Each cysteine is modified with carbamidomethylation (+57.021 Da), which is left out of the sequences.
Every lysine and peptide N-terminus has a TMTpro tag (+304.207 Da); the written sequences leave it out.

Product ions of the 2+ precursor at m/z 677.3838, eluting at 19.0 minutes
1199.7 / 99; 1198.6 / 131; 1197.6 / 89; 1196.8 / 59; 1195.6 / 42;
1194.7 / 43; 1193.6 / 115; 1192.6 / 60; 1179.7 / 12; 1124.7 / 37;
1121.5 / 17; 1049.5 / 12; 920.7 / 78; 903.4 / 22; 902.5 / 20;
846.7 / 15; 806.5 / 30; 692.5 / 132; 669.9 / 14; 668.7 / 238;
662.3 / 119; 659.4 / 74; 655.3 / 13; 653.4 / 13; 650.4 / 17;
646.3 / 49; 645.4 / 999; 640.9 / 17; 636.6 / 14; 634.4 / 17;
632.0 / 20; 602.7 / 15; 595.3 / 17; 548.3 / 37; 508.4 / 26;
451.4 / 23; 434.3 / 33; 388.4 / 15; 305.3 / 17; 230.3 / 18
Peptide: ENNPSGK (confidence 99%)
Mods: only the fixed ones; Formula: C45[13C]14H98N12[15N]4O19; Calculated monoisotopic mass: 1352.7545 Da; Error: -1.1 ppm; Matched intensity: 65%; Bonds covered: 5 of 6; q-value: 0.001; Neutral mass: 1352.753 Da; Residues whose order the peaks leave open: P4-S5
Explained peaks:
* 434.3 = b1
* 451.4 = y1
* 508.4 = y2
* 548.3 = b2
* 634.4 = a3
* 645.4 = b3-NH3
* 646.3 = b3-NH3 iso1
* 662.3 = b3
* 668.7 = parent-H2O^2
* 692.5 = y4
* 806.5 = y5
* 902.5 = y6-H2O
* 903.4 = b6
* 920.7 = y6

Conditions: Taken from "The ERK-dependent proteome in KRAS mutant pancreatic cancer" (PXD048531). This sample is of Homo sapiens origin. Experimental condition: material: cultured cells; health: pancreatic ductal adenocarcinoma (KRAS mutant); extract: total peptides (global proteome); multiplexed conditions: SCH772984 1 uM vs vehicle (DMSO), 1 h and 24 h; fraction: 16. The proteins underwent trypsin digestion. Spectra from Orbitrap Fusion Lumos, fragmentation method CID. Expect fragment mass errors of up to 0.5 m/z.